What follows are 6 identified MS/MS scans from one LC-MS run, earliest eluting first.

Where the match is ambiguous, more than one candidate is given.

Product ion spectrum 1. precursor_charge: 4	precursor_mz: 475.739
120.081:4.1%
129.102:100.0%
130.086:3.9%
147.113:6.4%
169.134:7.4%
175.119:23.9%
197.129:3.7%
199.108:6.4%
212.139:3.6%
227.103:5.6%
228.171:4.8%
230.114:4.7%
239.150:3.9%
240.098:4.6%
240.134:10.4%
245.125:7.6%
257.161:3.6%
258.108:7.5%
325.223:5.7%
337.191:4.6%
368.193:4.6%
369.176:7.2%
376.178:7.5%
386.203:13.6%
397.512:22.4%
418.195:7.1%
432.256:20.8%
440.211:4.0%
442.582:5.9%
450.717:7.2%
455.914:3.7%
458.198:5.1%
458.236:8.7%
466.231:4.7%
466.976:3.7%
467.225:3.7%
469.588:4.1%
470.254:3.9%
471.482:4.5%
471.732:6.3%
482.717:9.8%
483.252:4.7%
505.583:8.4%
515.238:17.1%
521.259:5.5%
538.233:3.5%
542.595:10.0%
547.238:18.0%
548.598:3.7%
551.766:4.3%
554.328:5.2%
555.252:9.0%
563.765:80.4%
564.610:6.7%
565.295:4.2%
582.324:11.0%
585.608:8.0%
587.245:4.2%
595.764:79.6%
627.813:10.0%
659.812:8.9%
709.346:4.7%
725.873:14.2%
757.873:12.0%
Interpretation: KQEPVKPEEGRDM(ox)ANR
Est. probability: 99%
Assigned peaks:
175.119,y1+
418.195,y7++
482.717,y8++
547.238,y9++
595.764,y10++
397.512,y10+++
659.812,y11++
440.211,y11+++
709.346,y12++
757.873,y13++
505.583,y13+++
548.598,y14+++
257.161,b2+
386.203,b3+
483.252,b4+
582.324,b5+
450.717,y8-CH4SO++
515.238,y9-CH4SO++
538.233,y9-H2O++
563.765,y10-CH4SO++
587.245,y10-NH3++
627.813,y11-CH4SO++
725.873,y13-CH4SO++
239.150,b2-H2O+
240.134,b2-NH3+
120.081,b2-H2O++
368.193,b3-H2O+
369.176,b3-NH3+
466.231,b4-NH3+
565.295,b5-NH3+
554.328,a5+
471.482,prec-NH3++++
169.134,int(PV-CO)
197.129,int(PV)
199.108,int(EP-CO)
227.103,int(EP)
228.171,int(VK)
230.114,int(QE-CO)
240.098,int(QE-H2O)
258.108,int(QE)
325.223,int(PVK)
458.198,int(EGRD)
471.732,prec-NH3++++ isotope

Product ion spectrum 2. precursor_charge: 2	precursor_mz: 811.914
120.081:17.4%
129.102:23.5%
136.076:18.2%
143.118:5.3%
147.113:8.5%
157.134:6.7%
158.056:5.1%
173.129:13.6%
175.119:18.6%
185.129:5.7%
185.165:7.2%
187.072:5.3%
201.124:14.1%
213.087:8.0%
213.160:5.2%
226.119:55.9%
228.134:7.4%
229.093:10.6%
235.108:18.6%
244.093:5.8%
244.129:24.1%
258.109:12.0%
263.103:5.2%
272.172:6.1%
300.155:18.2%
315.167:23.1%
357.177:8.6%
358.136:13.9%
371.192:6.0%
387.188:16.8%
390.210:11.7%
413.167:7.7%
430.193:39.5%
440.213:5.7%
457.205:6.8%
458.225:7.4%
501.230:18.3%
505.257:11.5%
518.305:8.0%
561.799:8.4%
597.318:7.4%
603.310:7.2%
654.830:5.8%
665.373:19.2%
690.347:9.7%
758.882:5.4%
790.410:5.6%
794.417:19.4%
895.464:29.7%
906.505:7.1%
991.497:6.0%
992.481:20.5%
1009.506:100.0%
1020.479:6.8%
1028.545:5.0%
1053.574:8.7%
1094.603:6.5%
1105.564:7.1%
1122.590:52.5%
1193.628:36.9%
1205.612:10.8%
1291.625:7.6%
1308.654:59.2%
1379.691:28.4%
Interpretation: (carb)-SLADAINTEFKNTR
Est. probability: 99%
Assigned peaks:
175.119,y1+
390.210,y3+
518.305,y4+
665.373,y5+
794.417,y6+
895.464,y7+
1009.506,y8+
505.257,y8++
1122.590,y9+
561.799,y9++
1193.628,y10+
597.318,y10++
1308.654,y11+
654.830,y11++
1379.691,y12+
690.347,y12++
244.129,b2+
315.167,b3+
430.193,b4+
501.230,b5+
991.497,y8-H2O+
992.481,y8-NH3+
1105.564,y9-NH3+
1291.625,y11-NH3+
226.119,b2-H2O+
157.134,int(LA-CO)
185.129,int(LA)
187.072,int(AD)
228.134,int(IN)
258.109,int(ADA)
300.155,int(LAD)
371.192,int(LADA)
458.225,int(INTE)
120.081,F immonium

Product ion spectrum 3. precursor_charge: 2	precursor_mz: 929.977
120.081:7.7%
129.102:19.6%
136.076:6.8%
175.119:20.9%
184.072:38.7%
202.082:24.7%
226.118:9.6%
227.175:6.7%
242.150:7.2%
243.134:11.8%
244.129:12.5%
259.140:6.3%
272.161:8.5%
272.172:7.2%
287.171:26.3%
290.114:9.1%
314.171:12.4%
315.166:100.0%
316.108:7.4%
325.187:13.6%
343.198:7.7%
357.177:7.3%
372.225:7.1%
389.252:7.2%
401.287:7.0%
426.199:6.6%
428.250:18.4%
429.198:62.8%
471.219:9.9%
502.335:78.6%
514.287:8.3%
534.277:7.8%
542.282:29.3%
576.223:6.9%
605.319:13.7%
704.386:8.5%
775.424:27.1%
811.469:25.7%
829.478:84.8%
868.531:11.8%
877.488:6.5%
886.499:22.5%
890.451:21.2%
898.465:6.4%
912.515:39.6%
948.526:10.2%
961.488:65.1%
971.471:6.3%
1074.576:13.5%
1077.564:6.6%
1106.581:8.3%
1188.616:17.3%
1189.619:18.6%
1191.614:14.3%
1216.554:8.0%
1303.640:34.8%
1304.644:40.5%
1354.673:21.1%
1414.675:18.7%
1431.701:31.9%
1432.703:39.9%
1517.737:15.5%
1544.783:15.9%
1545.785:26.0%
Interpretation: (carb)-SALLQDNIADAVAC(cam)AKR
Est. probability: 99%
Assigned peaks:
175.119,y1+
534.277,y4+
605.319,y5+
704.386,y6+
775.424,y7+
890.451,y8+
961.488,y9+
1074.576,y10+
1188.616,y11+
1303.640,y12+
1431.701,y13+
1544.783,y14+
202.082,b2+
315.166,b3+
428.250,b4+
898.465,b8+
1414.675,y13-NH3+
184.072,b2-H2O+
287.171,a3+
242.150,int(AVA)
357.177,int(LQD)
471.219,int(LQDN)
1189.619,y11+ isotope
1304.644,y12+ isotope
1432.703,y13+ isotope
1545.785,y14+ isotope

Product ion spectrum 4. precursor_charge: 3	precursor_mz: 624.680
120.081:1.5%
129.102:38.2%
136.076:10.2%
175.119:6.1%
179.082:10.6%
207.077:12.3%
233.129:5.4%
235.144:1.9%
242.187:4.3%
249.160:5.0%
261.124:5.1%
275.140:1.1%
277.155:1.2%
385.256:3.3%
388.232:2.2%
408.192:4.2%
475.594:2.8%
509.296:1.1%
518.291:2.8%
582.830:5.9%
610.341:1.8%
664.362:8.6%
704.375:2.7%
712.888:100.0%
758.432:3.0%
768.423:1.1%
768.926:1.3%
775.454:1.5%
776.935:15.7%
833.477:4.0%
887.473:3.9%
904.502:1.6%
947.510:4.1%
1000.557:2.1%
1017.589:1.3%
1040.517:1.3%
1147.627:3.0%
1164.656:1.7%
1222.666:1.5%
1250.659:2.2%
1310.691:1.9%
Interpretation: (carb)-YLKPYFLEAYRPIR
Est. probability: 99%
Assigned peaks:
175.119,y1+
385.256,y3+
775.454,y6+
388.232,y6++
904.502,y7+
1017.589,y8+
509.296,y8++
1164.656,y9+
582.830,y9++
664.362,y10++
712.888,y11++
475.594,y11+++
776.935,y12++
518.291,y12+++
833.477,y13++
207.077,b1+
758.432,y6-NH3+
887.473,y7-NH3+
1000.557,y8-NH3+
1147.627,y9-NH3+
1310.691,y10-NH3+
704.375,y11-NH3++
768.423,y12-NH3++
179.082,a1+
233.129,int(PY-CO)
242.187,int(LK)
261.124,int(PY)
408.192,int(PYF)
120.081,F immonium
136.076,Y immonium
768.926,y12-NH3++ isotope

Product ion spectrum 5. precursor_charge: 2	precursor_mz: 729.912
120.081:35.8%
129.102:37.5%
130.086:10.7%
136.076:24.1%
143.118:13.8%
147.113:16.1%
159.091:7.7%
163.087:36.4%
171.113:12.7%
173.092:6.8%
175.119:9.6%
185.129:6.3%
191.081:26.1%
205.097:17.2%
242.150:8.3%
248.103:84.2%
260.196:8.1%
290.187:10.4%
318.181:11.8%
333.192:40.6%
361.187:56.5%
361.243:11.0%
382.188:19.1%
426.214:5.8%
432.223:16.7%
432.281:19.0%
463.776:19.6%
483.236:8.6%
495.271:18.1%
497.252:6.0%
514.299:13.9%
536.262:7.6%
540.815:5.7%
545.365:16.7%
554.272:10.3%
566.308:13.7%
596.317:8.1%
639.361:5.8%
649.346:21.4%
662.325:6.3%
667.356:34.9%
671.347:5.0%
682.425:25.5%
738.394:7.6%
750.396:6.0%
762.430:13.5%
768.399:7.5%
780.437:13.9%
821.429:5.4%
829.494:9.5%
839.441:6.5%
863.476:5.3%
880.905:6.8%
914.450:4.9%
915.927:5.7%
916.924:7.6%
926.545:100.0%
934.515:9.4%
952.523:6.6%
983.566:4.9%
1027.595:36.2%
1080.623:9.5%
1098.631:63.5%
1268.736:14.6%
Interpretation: (carb)-FGIATPFHIATIK
Est. probability: 99%
Assigned peaks:
147.113,y1+
260.196,y2+
361.243,y3+
432.281,y4+
545.365,y5+
682.425,y6+
829.494,y7+
926.545,y8+
463.776,y8++
1027.595,y9+
514.299,y9++
1098.631,y10+
1268.736,y12+
191.081,b1+
248.103,b2+
361.187,b3+
432.223,b4+
914.450,b8+
129.102,y1-H2O+
130.086,y1-NH3+
1080.623,y10-H2O+
540.815,y10-H2O++
163.087,a1+
333.192,a3+
143.118,int(GI-CO)
171.113,int(GI)
173.092,int(AT)
185.129,int(IA)
242.150,int(GIA)
382.188,int(PFH)
483.236,int(TPFH)
495.271,int(PFHI)
566.308,int(PFHIA)
667.356,int(PFHIAT)
120.081,F immonium

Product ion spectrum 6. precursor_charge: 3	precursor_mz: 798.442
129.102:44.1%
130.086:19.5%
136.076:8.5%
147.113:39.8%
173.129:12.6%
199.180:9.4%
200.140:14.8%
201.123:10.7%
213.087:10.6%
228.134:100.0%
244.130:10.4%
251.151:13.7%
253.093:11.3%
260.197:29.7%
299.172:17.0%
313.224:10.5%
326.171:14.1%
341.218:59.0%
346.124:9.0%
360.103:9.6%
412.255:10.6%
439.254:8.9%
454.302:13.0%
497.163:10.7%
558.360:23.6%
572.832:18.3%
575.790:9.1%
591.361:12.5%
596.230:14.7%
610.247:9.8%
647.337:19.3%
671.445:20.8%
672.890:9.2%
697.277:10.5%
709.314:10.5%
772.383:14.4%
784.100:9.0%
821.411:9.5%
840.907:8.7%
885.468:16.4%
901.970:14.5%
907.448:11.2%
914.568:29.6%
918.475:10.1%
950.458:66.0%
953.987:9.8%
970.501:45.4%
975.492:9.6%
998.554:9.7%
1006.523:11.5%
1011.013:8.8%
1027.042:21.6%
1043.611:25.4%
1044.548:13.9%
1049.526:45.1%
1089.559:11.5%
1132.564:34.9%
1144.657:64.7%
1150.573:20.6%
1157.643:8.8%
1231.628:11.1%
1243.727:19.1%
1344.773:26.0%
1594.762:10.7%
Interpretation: (carb)-ALILHDDEVTVTEDKINALIK
Est. probability: 99%
Assigned peaks:
147.113,y1+
260.197,y2+
558.360,y5+
671.445,y6+
914.568,y8+
1043.611,y9+
1144.657,y10+
572.832,y10++
1243.727,y11+
1344.773,y12+
672.890,y12++
901.970,y16++
970.501,y17++
1027.042,y18++
228.134,b2+
341.218,b3+
454.302,b4+
591.361,b5+
821.411,b7+
950.458,b8+
1049.526,b9+
1150.573,b10+
575.790,b10++
1594.762,b14+
918.475,b16++
975.492,b17++
1011.013,b18++
129.102,y1-H2O+
130.086,y1-NH3+
1132.564,b10-H2O+
1231.628,b11-H2O+
200.140,a2+
313.224,a3+
173.129,int(VT-CO)
201.123,int(VT)
244.130,int(DK)
251.151,int(LH)
253.093,int(HD)
299.172,int(INA)
346.124,int(TED)
360.103,int(DDE)
412.255,int(INAL)
497.163,int(HDDE)

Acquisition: The sample was sourced from Homo sapiens. The sample: clinical group: histologically normal; time: adult; material: natural killer cells; extract: basic reversed-phase peptide fractionation; method: basic reversed-phase fractionation, LTQ Orbitrap Elite; fraction: 04. Note that fragmentation was by HCD.